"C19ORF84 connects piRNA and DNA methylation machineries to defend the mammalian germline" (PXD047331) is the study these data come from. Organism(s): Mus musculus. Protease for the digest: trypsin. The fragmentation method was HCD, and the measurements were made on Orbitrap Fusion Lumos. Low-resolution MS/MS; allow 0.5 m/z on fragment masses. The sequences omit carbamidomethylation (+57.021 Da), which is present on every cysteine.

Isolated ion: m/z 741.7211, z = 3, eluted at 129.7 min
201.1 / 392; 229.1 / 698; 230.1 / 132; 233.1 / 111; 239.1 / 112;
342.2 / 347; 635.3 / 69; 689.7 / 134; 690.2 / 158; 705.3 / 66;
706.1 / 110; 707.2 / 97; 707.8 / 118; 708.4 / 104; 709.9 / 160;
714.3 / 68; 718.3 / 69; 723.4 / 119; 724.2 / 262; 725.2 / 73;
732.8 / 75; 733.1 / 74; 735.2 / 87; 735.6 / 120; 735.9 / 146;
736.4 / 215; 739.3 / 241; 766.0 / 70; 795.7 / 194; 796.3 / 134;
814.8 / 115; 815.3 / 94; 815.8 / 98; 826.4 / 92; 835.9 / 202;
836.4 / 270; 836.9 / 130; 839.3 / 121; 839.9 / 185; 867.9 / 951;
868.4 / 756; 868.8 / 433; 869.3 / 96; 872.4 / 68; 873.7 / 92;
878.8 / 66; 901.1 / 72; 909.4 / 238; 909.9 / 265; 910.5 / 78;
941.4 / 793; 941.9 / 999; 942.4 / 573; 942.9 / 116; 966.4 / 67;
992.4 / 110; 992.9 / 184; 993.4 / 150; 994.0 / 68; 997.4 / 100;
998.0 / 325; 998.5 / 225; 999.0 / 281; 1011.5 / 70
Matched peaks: 201.1 -> a2, 229.1 -> b2, 342.2 -> b3, 690.2 -> y11²⁺, 709.9 -> b13²⁺, 735.9 -> p-H2O³⁺, 739.3 -> y12²⁺, 796.3 -> y13²⁺, 839.9 -> y14²⁺, 867.9 -> y15²⁺, 941.9 -> y16²⁺, 998.0 -> y17²⁺
Matches:
* DLLFGSIVAM[Oxidation]EEPTRPIYR [probable]
Formula: C100H159N25O30S
Calculated monoisotopic mass: 2222.1405 Da
Error: +0.4 ppm
Share of listed intensity explained: 36%
Cleavages seen: 8 of 18
Protein's organism: Mus musculus
Observed mass: 2222.141 Da
Order not shown by the fragments: D1-L2, A9-P13, T14-R19